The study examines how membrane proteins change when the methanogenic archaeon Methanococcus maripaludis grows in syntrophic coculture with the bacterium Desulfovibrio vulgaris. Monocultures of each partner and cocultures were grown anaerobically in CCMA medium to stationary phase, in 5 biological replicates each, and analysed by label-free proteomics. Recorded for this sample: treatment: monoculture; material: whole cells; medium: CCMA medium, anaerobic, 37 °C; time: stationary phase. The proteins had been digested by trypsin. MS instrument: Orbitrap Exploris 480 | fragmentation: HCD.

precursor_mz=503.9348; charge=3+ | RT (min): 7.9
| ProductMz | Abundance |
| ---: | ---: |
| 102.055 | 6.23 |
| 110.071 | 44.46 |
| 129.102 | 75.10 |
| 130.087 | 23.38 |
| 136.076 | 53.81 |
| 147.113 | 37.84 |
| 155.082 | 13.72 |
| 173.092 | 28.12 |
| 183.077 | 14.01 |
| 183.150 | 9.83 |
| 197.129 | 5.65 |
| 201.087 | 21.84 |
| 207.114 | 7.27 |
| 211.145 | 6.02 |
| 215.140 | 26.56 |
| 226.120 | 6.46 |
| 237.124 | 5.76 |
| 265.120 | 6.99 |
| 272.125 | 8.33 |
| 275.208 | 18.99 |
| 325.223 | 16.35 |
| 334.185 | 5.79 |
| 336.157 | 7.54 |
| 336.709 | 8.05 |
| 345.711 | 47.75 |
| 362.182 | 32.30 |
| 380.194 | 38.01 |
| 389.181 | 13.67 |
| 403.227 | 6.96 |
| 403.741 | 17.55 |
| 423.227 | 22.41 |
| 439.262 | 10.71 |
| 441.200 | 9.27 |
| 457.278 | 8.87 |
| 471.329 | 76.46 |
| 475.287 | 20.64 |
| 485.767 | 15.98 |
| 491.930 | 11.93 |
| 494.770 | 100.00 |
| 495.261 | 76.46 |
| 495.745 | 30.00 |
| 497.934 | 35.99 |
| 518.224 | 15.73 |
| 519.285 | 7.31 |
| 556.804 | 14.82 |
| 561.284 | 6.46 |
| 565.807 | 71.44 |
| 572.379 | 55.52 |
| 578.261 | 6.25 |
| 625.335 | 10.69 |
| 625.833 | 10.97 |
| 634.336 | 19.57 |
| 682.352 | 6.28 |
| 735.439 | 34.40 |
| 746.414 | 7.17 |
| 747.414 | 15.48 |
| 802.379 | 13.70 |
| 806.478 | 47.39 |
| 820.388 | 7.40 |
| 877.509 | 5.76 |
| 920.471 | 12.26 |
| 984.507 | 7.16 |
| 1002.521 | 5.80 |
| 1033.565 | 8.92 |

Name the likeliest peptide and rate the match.
EIHPLDDSKEAKK
Assignment confidence: 0.99
Runners-up: none close

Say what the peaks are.
147.113 = y1; 275.208 = y2; 475.287 = y4; 345.711 = y6²⁺; 403.227 = y7²⁺; 920.471 = y8; 1033.565 = y9; 565.807 = y10²⁺; 634.336 = y11²⁺; 423.227 = y11³⁺; 380.194 = b3; 820.388 = b7; 682.352 = b12²⁺; 129.102 = y1-H2O; 130.087 = y1-NH3; 457.278 = y4-H2O; 336.709 = y6-H2O²⁺; 556.804 = y10-H2O²⁺; 625.335 = y11-H2O²⁺; 362.182 = b3-H2O; 802.379 = b7-H2O; 102.055 = a1; 215.140 = a2; 497.934 = precursor-H2O³⁺; 441.200 = int PLDD; 110.071 = H immonium; 625.833 = y11-H2O²⁺ iso1
Looks chimeric with: EAAYTPVKK, charge 2, m/z 503.78; its peaks: 201.087 = b2; 272.125 = b3; 471.329 = y4; 572.379 = y5; 735.439 = y6; 806.478 = y7